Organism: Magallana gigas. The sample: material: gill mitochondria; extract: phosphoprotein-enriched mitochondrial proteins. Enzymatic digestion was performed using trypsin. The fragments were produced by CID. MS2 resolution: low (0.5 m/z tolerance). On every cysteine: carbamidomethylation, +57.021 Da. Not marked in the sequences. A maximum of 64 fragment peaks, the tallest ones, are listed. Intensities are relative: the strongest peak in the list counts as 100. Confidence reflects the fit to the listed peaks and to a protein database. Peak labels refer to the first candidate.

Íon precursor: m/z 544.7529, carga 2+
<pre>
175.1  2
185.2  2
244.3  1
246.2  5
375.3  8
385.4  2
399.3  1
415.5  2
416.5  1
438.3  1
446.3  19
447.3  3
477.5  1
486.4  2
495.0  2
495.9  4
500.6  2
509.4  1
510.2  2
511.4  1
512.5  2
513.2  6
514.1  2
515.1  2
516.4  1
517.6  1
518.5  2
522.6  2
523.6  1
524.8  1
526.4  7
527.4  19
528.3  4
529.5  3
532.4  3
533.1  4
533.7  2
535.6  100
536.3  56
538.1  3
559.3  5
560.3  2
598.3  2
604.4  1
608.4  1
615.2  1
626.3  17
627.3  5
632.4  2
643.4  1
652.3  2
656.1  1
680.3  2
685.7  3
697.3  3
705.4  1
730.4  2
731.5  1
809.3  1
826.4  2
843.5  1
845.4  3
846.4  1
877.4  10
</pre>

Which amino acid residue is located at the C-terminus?
Arginine (R)

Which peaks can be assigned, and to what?
y2: 246.2
y3: 375.3
y4: 446.3
y5: 559.3
y7: 730.4
y8: 845.4
b5-NH3: 513.2
b6-NH3: 626.3
b7-NH3: 697.3
precursor-H2O^2: 535.6
y4 13C: 447.3
b5-NH3 13C: 514.1
y5 13C: 560.3
b6-NH3 13C: 627.3
y7 13C: 731.5
y8 13C: 846.4

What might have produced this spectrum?
QDDGNIAEAR
Confidence: confident

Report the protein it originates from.
Uncharacterized protein (A0A8W8MLN5), residues 517 to 526 (shared; other genes: 2).